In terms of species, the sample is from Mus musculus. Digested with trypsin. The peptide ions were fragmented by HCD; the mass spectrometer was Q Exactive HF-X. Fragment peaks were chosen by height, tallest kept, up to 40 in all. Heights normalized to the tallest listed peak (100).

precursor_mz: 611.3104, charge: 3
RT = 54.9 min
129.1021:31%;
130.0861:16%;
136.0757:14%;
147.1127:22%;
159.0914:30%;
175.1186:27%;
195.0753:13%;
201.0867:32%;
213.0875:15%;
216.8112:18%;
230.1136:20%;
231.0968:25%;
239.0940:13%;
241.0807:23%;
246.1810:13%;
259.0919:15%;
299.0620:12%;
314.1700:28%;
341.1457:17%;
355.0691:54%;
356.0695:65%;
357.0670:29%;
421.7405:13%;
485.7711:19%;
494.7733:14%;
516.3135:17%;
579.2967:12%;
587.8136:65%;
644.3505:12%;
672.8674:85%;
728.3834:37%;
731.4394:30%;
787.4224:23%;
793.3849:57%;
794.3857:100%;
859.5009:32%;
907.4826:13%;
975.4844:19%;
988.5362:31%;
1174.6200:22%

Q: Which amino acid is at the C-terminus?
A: Arginine, R.

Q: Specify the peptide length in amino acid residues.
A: Peptide length = 15 residues.

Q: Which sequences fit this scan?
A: EETQGLWEQSKEVLR (near certain)

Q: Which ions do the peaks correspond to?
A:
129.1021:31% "n/a";
130.0861:16% "n/a";
136.0757:14% "n/a";
147.1127:22% "n/a";
159.0914:30% "Imm-W";
175.1186:27% "y(1)";
195.0753:13% "n/a";
201.0867:32% "n/a";
213.0875:15% "n/a";
216.8112:18% "n/a";
230.1136:20% "internal TQ";
231.0968:25% "a(2)";
239.0940:13% "n/a";
241.0807:23% "b(2)-18";
246.1810:13% "n/a";
259.0919:15% "b(2)";
299.0620:12% "n/a";
314.1700:28% "n/a";
341.1457:17% "n/a";
355.0691:54% "n/a";
356.0695:65% "n/a";
357.0670:29% "n/a";
421.7405:13% "y(7)-17^2";
485.7711:19% "y(8)-18^2";
494.7733:14% "y(8)^2";
516.3135:17% "y(4)";
579.2967:12% "y(9)-17^2";
587.8136:65% "y(9)^2";
644.3505:12% "y(10)^2";
672.8674:85% "y(11)^2";
728.3834:37% "y(12)-17^2";
731.4394:30% "y(6)";
787.4224:23% "y(13)^2";
793.3849:57% "n/a";
794.3857:100% "n/a";
859.5009:32% "y(7)";
907.4826:13% "n/a";
975.4844:19% "n/a";
988.5362:31% "y(8)";
1174.6200:22% "y(9)"

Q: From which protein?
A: Nucleic acid dioxygenase ALKBH1 (Alkbh1, P0CB42), residues 138 to 152.

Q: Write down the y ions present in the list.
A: y1, y4, y6, y7, y8, y9, y10, y11 and y13.

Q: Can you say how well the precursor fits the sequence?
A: The calculated m/z is 611.3110, so the error is -1.0 ppm.